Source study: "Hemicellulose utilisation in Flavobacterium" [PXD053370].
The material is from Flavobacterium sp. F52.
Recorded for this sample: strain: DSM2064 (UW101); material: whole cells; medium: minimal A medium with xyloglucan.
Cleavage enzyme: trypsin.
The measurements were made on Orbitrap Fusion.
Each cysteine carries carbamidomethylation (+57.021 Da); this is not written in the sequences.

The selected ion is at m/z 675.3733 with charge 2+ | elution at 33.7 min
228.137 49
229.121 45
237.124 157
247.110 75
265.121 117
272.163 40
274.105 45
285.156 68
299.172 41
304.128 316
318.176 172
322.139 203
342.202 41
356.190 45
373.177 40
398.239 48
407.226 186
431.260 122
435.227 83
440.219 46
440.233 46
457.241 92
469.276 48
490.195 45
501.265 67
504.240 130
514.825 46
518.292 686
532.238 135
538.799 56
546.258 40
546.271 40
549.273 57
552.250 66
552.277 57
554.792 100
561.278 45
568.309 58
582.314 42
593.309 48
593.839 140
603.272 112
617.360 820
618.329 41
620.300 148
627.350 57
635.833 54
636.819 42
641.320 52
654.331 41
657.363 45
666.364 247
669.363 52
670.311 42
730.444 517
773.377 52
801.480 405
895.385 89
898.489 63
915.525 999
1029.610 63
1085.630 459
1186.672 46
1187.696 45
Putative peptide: YTGINAIVSIGNK, probability 99%
Elemental formula: C60H100N16O19
Monoisotopic mass: 1348.7351 Da
Error: -2.2 ppm
Share of listed intensity explained: 75%
Bond coverage: 10 of 12
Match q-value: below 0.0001
Stretches of unproven order: G11-K13
Peak annotations:
915.525,y9
617.360,y6
518.292,y5
730.444,y7
1085.630,y11
801.480,y8
304.128,b3-H2O
666.364,precursor-H2O 2+
322.139,b3
407.226,a4
318.176,y3
237.124,a2
620.300,b6
593.839,y12 2+
532.238,b5-NH3
431.260,y4
603.272,b6-NH3
435.227,b4
247.110,b2-H2O
285.156,int GIN
501.265,y5-NH3
898.489,y9-NH3
398.239,int NAIV
1186.672,y12
356.190,int GINA
299.172,int INA